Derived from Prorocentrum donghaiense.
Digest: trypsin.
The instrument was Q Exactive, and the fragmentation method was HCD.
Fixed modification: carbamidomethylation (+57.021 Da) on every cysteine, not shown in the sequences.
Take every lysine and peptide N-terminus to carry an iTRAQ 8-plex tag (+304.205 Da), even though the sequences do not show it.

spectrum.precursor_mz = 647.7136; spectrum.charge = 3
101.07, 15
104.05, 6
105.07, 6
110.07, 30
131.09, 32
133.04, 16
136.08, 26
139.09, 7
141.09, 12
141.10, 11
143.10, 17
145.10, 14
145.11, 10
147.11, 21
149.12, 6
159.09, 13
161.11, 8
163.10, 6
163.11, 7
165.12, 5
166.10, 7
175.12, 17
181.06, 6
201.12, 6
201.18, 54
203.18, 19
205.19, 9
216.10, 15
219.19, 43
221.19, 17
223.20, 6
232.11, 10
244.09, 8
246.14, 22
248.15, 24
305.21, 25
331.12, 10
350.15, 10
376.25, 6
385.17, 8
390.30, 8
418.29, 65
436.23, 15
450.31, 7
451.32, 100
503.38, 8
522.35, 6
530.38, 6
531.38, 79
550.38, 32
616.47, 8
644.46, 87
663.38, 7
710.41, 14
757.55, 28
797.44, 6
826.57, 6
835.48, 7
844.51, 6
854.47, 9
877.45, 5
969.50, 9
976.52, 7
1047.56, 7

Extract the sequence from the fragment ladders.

Charge 3+ and m/z 647.7136 put the neutral mass of the precursor at 1940.119 Da.

From a start of water plus a proton (19.018), the y ions read from the C-terminal end:
y1 451.32: +432.30 = K(+304.21)
y2 550.38: +99.06 = V
y3 710.41: +160.03 = C(+57.02)
y4 797.44: +87.03 = S
y5 854.47: +57.03 = G
y6 969.50: +115.03 = D
Between the last y ion and the whole peptide (MH+): 971.63 = an unread stretch

b ladder, read from the N-terminal end, beginning with a proton (1.007):
b1 418.29: +417.28 = L/I with the terminal +304.21
b2 531.38: +113.09 = L/I
b3 644.46: +113.08 = L/I
b4 757.55: +113.09 = L/I

Across the two ladders, b 757.55 to the complement of y 969.50: 215.08 = a gap (could be N + T, or Q + S, in either order)

Result: LLLL<gap 215.08>DGSCVK, incomplete where a mass is shown. Read L as L or I.

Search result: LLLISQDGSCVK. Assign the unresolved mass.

SQ accounts for the 215.08 gap (calc. 215.091).
Its calculated mass is 1940.123 Da, and the precursor gives 1940.119.

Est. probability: 0.99
Marked peaks: imm(Q) 101.07; imm(C(cam)) 133.04; int(IS) 201.12; int(SQ) 216.10; int(QD) 244.09; intact tag 305.21; int(SQD) 331.12; a1 390.30; b1 418.29; y1 451.32; a2 503.38; b2 531.38; y2 550.38; a3 616.47; b3 644.46; y3 710.41; b4 757.55; y4 797.44; b5-H2O 826.57; y5 854.47; y6 969.50